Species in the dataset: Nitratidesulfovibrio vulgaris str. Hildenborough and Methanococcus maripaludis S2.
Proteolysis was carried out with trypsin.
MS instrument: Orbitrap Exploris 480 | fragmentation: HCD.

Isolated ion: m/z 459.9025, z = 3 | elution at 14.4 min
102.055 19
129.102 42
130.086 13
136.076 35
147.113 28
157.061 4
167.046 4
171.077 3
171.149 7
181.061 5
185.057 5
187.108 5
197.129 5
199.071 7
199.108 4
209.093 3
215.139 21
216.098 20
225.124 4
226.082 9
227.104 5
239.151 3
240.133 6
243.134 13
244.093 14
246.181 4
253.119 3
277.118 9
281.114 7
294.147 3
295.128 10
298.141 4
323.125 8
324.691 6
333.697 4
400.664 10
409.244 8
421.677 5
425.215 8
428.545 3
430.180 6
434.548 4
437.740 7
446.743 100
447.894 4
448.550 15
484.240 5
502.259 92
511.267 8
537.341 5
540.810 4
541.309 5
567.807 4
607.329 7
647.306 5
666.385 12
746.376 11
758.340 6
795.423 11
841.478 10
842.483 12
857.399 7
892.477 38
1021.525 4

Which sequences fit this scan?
{"NEIEPEEKYVK": "99%"}

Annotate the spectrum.
m/z 102.055: immonium E
m/z 129.102: y_1-H2O+
m/z 130.086: y_1-NH3+
m/z 136.076: immonium Y
m/z 147.113: y_1+
m/z 199.108: EP-CO internal
m/z 209.093: EP-H2O internal
m/z 215.139: EI-CO internal
m/z 216.098: a_2+
m/z 225.124: EI-H2O internal
m/z 226.082: b_2-H2O+
m/z 227.104: EP internal
m/z 243.134: EI internal
m/z 244.093: b_2+
m/z 246.181: y_2+
m/z 324.691: y_5-H2O++
m/z 333.697: y_5++
m/z 409.244: y_3+
m/z 437.740: y_7-H2O++
m/z 446.743: y_7++
m/z 484.240: PEEK internal
m/z 502.259: y_8-H2O++
m/z 511.267: y_8++
m/z 537.341: y_4+
m/z 567.807: y_9++
m/z 647.306: PEEKY internal
m/z 666.385: y_5+
m/z 746.376: PEEKYV internal
m/z 795.423: y_6+
m/z 892.477: y_7+
m/z 1021.525: y_8+

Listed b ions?
b2.

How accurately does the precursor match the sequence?
By calculation the m/z is 459.9014, which means an error of +2.4 ppm.